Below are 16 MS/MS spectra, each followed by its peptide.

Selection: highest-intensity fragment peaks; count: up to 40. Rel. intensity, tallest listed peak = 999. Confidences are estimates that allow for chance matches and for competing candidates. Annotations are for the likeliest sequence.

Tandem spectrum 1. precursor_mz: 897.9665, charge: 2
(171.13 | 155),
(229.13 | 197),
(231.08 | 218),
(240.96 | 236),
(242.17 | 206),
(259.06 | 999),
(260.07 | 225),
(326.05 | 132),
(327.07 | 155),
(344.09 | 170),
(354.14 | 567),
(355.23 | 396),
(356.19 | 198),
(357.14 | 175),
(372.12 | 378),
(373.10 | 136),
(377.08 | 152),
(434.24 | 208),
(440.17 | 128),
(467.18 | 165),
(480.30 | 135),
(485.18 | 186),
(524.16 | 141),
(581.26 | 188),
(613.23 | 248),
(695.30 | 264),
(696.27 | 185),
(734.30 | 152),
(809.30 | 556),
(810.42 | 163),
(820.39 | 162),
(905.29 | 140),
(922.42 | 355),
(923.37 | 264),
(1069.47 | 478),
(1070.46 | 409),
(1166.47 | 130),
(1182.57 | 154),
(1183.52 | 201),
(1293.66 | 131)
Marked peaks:
y4: 434.24
y5: 581.26
y6: 695.30
y7: 809.30
y8: 922.42
y9: 1069.47
y10: 1182.57
b2: 259.06
b3: 372.12
b4: 485.18
b5: 613.23
y11-NH3: 1293.66
b2-H2O: 240.96
b3-H2O: 354.14
b4-H2O: 467.18
a3: 344.09
a2 or y2-NH3: 231.08
b3 isotope: 373.10
y7 isotope: 810.42
y8 isotope: 923.37
y9 isotope: 1070.46
Proposed sequence: EELLQIFLNNFDATK
Match confidence: 0.99
Alternative assignments: none in contention

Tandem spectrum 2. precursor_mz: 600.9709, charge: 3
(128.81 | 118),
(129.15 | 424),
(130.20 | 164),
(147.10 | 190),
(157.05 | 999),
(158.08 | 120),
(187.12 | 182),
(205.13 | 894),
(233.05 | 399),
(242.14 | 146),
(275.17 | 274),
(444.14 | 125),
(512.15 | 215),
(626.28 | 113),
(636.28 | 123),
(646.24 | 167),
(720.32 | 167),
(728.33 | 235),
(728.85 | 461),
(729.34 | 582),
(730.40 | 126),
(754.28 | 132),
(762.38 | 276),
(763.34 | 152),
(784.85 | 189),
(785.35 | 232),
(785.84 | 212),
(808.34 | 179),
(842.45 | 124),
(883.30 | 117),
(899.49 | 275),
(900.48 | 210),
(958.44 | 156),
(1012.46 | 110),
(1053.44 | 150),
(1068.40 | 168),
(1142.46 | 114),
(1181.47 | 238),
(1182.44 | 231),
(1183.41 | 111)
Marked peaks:
y1: 147.10
y2: 275.17
y6: 762.38
y7: 899.49
y8: 1012.46
y10++: 636.28
y12++: 728.85
y13++: 785.35
b2: 233.05
y1-H2O: 129.15
a2: 205.13
y6 isotope: 763.34
Proposed sequence: TMIGQEELHNMEIKK
Match confidence: 0.99
Alternative assignments: none in contention

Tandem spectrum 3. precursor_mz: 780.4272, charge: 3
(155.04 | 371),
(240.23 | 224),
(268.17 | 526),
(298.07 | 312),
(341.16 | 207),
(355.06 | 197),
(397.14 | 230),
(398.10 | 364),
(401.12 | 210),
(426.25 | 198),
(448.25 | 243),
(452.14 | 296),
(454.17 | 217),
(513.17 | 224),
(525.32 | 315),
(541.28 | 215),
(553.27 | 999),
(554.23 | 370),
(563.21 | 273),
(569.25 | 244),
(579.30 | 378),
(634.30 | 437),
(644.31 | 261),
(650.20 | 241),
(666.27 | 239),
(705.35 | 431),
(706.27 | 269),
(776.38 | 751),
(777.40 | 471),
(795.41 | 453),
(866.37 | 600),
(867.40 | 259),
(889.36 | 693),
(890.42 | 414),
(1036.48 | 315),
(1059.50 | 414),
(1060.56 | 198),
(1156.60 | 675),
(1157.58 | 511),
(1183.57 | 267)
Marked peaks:
y4: 448.25
y5: 563.21
y6: 634.30
y7: 705.35
y8: 776.38
y9: 889.36
y11: 1059.50
y12: 1156.60
y12++: 579.30
b3: 298.07
b4: 397.14
b5: 454.17
b6: 553.27
b7: 666.27
b8: 795.41
b9: 866.37
b11: 1036.48
b12: 1183.57
a5: 426.25
b6 isotope: 554.23
y8 isotope: 777.40
b9 isotope: 867.40
y9 isotope: 890.42
y11 isotope: 1060.56
y12 isotope: 1157.58
Proposed sequence: PEAVGVIEAIGFPGILAAADAMVK
Match confidence: 0.99
Alternative assignments: none in contention

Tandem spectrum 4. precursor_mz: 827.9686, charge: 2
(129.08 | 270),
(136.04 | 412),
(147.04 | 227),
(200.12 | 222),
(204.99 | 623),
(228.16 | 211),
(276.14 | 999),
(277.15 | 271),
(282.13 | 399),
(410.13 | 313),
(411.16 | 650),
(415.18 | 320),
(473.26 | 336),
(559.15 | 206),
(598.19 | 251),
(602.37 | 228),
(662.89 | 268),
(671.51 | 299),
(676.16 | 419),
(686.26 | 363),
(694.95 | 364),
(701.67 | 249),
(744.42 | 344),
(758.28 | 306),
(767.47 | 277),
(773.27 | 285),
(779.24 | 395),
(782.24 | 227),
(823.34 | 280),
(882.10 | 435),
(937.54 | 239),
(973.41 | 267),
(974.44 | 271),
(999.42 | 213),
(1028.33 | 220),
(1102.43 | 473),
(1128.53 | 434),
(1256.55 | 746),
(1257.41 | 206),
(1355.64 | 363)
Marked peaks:
y1: 147.04
y11: 1128.53
y13: 1256.55
y14: 1355.64
y1-H2O: 129.08
y2-H2O: 200.12
b3-H2O: 282.13
y13 isotope: 1257.41
Proposed sequence: VSLVGAGMIGRPEVAAK
Match confidence: 0.90
Alternative assignments: none in contention

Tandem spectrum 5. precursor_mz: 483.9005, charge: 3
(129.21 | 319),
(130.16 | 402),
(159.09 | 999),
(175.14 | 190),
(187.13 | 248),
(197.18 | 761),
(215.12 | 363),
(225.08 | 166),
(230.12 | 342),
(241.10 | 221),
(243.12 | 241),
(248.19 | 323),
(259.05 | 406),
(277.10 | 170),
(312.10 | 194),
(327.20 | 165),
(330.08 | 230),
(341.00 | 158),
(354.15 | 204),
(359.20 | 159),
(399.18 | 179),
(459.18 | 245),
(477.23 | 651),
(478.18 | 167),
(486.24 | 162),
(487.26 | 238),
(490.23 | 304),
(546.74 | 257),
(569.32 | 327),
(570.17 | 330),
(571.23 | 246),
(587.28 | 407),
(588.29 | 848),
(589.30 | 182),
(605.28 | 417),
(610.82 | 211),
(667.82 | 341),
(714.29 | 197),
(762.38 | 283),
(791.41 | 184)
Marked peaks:
y2: 248.19
y4: 477.23
y5: 605.28
y6: 791.41
b2: 243.12
b6++: 330.08
b8++: 487.26
y3-NH3: 359.20
y4-H2O: 459.18
b2-H2O: 225.08
b3-H2O: 354.15
a2: 215.12
Imm-W: 159.09
y4 isotope: 478.18
Proposed sequence: EIEEASWQTQTK
Match confidence: 0.90
Alternative assignments: none in contention

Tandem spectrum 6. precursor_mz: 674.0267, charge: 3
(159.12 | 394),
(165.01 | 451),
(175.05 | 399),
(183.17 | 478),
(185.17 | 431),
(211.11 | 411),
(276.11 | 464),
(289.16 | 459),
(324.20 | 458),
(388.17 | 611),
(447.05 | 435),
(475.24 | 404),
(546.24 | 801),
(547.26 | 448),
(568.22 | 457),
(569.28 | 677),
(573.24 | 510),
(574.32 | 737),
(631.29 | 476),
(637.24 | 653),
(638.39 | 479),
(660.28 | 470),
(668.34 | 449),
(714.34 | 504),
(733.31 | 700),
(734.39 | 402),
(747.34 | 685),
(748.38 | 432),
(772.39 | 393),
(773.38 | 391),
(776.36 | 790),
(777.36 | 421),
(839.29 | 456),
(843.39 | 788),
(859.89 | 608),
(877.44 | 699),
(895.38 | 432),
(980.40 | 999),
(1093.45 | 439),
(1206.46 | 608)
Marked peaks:
y1: 175.05
y6: 772.39
y7: 843.39
y8: 980.40
y9: 1093.45
y10: 1206.46
y11++: 660.28
b2: 276.11
Proposed sequence: FQNTPIILLHASYPYSR
Match confidence: 0.99
Alternative assignments: none in contention

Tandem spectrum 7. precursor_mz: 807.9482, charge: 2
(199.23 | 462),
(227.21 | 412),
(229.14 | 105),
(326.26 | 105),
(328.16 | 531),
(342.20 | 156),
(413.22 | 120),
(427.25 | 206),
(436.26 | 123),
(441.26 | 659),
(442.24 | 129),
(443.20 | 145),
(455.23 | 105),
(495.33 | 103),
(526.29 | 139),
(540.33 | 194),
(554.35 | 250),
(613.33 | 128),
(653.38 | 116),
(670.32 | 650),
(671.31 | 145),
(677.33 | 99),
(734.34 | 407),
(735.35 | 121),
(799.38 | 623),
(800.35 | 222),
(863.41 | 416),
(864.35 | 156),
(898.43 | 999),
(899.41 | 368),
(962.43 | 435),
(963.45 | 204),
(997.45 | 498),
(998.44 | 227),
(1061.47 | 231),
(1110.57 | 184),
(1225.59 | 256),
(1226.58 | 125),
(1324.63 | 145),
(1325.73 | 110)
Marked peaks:
y3: 436.26
y6: 677.33
y7: 734.34
y8: 863.41
y9: 962.43
y10: 1061.47
b2: 227.21
b3: 326.26
b4: 441.26
b5: 554.35
b6: 653.38
a2: 199.23
a4: 413.22
a5: 526.29
b4 isotope: 442.24
y7 isotope: 735.35
y8 isotope: 864.35
y9 isotope: 963.45
Proposed sequence: LIVDLVVEGGLANM[Oxidation]R
Match confidence: 0.99
Alternative assignments: none in contention

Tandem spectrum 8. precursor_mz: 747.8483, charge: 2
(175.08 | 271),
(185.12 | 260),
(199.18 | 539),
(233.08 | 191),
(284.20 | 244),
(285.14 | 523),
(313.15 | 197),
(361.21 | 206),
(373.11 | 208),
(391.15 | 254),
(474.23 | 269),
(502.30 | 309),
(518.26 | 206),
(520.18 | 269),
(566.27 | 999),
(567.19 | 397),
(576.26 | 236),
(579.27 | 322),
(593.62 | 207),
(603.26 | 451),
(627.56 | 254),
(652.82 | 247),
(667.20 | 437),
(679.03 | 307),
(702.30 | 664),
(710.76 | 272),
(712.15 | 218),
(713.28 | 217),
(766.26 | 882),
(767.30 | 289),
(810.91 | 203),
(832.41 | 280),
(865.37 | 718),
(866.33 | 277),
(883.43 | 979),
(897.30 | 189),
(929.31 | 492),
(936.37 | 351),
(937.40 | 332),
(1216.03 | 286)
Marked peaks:
y1: 175.08
y3: 391.15
y4: 520.18
y5: 667.20
y6: 766.26
y7: 929.31
b6: 566.27
y3-H2O: 373.11
b6 isotope: 567.19
y6 isotope: 767.30
Proposed sequence: [Gln->pyro-Glu]-QVLGNAYVM[Oxidation]ESER
Match confidence: 0.99
Alternative assignments: none in contention

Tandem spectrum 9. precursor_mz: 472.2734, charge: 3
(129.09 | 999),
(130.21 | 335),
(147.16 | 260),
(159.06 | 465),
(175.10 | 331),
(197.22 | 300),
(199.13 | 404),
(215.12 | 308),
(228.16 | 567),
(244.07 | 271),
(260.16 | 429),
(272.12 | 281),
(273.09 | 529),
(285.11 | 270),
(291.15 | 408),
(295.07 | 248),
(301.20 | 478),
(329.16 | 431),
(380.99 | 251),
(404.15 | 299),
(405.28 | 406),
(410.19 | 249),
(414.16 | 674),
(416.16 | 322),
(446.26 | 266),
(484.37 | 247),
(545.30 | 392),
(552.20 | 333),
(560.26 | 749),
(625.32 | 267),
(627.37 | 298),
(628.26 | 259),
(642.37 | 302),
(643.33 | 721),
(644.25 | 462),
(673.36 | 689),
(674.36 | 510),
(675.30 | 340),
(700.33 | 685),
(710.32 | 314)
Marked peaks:
y1: 147.16
y2: 260.16
y3: 446.26
y4: 560.26
y5: 673.36
b2: 228.16
b3: 329.16
b6: 643.33
y1-H2O: 129.09
b6-H2O: 625.32
a3: 301.20
Imm-W: 159.06
Proposed sequence: VKTAQDVLNWIK
Match confidence: 0.99
Alternative assignments: none in contention

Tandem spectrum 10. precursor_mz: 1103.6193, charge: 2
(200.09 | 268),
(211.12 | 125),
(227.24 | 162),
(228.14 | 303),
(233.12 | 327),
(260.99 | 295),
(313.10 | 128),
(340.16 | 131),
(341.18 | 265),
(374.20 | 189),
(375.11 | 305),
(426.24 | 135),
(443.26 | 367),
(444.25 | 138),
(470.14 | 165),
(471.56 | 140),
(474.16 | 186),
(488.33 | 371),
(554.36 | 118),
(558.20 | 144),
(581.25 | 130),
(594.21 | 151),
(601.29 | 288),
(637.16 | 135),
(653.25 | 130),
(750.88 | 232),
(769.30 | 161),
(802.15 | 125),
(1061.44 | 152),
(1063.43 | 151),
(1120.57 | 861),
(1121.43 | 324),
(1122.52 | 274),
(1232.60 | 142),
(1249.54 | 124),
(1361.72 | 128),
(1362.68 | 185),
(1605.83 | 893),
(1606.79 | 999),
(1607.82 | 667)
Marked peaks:
y3: 375.11
y4: 474.16
y10: 1120.57
y12: 1361.72
y14: 1605.83
b2: 260.99
b3: 374.20
b4: 488.33
b5: 601.29
b4-H2O: 470.14
a2: 233.12
y10 isotope: 1121.43
y14 isotope: 1606.79
Proposed sequence: FIINIPFLQPSLYSVVAER
Match confidence: 0.90
Alternative assignments: none in contention

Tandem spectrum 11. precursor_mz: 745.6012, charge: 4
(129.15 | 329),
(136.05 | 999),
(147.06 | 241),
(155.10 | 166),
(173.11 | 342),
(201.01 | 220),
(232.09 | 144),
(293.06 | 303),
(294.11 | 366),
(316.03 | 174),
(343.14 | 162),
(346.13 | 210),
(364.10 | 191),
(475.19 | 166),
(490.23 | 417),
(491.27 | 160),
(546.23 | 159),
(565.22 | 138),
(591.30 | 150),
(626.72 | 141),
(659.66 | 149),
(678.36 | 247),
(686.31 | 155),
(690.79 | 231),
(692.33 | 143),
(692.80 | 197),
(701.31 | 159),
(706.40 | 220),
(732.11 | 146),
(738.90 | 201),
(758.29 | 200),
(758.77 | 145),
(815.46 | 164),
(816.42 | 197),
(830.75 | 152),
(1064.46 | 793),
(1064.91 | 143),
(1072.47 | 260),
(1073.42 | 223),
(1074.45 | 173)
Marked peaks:
y1: 147.06
y2: 294.11
y4: 490.23
y5: 591.30
y6: 678.36
y7: 815.46
y10: 1072.47
y13++: 701.31
y14++: 758.29
y18+++: 686.31
b2: 201.01
b3: 364.10
y1-H2O: 129.15
y13-H2O++: 692.33
b3-H2O: 346.13
b4-H2O: 475.19
b5-H2O: 546.23
a2: 173.11
Imm-Y: 136.05
y4 isotope: 491.27
y10 isotope: 1073.42
Proposed sequence: EAYEAC[Carbamidomethyl]ISKYSYLNNTGEAHSTPVFK
Match confidence: 0.90
Alternative assignments: none in contention

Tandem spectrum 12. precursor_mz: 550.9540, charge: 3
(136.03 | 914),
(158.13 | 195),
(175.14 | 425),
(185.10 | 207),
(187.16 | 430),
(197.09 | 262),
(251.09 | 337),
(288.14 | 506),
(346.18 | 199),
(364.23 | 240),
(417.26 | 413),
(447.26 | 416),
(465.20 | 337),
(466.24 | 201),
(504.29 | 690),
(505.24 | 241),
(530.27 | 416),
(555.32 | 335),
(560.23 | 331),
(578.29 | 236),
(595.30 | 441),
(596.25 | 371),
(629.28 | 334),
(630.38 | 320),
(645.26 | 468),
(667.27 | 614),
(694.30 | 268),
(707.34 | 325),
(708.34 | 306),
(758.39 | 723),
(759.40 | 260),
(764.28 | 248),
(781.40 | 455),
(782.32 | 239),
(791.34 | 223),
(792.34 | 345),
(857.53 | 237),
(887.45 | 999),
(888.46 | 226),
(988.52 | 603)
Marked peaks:
y1: 175.14
y2: 288.14
y3: 417.26
y4: 504.29
y5: 667.27
y6: 781.40
b2: 251.09
b3: 364.23
b4: 465.20
b5: 578.29
b6: 707.34
y1-NH3: 158.13
y6-NH3: 764.28
b3-H2O: 346.18
b4-H2O: 447.26
Imm-Y: 136.03
y4 isotope: 505.24
y6 isotope: 782.32
Proposed sequence: HLITIEYNYSEIR
Match confidence: 0.99
Alternative assignments: none in contention

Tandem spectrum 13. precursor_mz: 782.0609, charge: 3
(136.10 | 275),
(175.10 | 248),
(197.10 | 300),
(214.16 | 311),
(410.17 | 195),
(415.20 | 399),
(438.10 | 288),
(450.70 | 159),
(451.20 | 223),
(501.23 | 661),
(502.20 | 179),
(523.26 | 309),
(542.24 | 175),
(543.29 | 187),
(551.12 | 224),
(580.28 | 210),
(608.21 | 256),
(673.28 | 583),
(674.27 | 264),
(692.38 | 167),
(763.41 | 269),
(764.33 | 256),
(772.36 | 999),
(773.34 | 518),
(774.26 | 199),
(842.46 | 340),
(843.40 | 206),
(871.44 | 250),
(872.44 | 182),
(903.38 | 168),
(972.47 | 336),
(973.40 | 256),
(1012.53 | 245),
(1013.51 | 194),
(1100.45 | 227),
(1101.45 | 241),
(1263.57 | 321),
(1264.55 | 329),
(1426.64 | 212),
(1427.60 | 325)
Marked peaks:
y1: 175.10
y4: 501.23
y6: 673.28
y7: 772.36
y8: 871.44
y9: 972.47
y10: 1100.45
y10++: 551.12
y11: 1263.57
y12: 1426.64
y16++: 903.38
b4-NH3: 410.17
b5-NH3: 523.26
b6-NH3: 580.28
b7-H2O: 692.38
b8-H2O: 763.41
a2: 214.16
y10-NH3++ or y10-H2O++: 542.24
Imm-Y: 136.10
y4 isotope: 502.20
y6 isotope: 674.27
y7 isotope: 773.34
y9 isotope: 973.40
Proposed sequence: QLANLGIAHYYQTVVGDNPDR
Match confidence: 0.99
Alternative assignments: none in contention

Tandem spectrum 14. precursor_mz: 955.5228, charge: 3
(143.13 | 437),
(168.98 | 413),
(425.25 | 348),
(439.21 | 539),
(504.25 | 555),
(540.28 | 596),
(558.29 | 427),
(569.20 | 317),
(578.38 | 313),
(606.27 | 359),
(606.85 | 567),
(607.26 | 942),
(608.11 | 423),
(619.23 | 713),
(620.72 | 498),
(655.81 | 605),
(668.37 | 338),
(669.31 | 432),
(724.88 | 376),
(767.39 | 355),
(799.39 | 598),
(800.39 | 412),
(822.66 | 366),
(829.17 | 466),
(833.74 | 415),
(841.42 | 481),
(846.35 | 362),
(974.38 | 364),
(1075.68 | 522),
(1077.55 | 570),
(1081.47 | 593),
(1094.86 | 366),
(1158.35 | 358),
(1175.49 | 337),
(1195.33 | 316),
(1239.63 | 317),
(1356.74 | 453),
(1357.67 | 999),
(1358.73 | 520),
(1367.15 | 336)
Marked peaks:
y5: 619.23
y8: 974.38
y9: 1075.68
y12: 1356.74
b8: 841.42
b12++: 655.81
a2: 143.13
Proposed sequence: GLPPFESIKPEDVVPAITELLTELEK
Match confidence: 0.90
Alternative assignments: none in contention

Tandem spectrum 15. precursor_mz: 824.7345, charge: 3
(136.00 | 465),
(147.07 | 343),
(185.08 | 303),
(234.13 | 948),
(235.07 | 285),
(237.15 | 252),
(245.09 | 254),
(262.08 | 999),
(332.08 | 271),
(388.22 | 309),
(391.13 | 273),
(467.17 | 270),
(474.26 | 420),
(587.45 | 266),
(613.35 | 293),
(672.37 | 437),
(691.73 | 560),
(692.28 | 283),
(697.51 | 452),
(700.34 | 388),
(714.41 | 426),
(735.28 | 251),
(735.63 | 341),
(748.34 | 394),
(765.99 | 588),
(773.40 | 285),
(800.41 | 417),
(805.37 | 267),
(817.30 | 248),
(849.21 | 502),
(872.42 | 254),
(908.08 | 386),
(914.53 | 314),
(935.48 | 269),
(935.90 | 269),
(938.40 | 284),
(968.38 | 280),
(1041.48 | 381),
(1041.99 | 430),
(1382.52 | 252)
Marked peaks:
y1: 147.07
y4: 474.26
y5: 587.45
y6: 700.34
y17++: 935.48
y19++: 1041.99
b3: 391.13
a2: 234.13
b2-NH3 or y2-NH3: 245.09
y2 or b2: 262.08
b7 or y8: 872.42
Proposed sequence: NFEPDLRPDEDGSQGDLIVLDK
Match confidence: 0.90
Alternative assignments: none in contention

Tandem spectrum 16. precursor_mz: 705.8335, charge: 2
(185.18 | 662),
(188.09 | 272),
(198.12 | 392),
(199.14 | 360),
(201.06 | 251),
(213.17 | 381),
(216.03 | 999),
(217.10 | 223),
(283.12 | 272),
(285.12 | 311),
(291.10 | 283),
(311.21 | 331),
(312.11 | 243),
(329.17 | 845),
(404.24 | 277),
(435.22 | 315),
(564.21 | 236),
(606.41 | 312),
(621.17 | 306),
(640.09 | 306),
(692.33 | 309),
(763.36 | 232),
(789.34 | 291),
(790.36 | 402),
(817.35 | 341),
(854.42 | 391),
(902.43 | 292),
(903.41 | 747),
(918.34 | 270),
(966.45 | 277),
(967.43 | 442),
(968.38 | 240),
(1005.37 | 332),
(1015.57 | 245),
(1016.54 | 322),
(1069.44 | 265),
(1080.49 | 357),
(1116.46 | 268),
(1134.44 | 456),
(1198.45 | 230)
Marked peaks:
y3: 435.22
y5: 621.17
y9: 1069.44
y10: 1198.45
b2: 213.17
b7: 790.36
a2: 185.18
Proposed sequence: IVESTLM[Oxidation]ADMER
Match confidence: 0.90
Alternative assignments: none in contention

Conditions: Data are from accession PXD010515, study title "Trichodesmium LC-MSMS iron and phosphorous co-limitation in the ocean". The sample comes from Trichodesmium erythraeum IMS101. Sample details: strain: IMS101. Proteolysis: trypsin. The instrument was Orbitrap Fusion. MS2 resolution: low (0.5 m/z tolerance).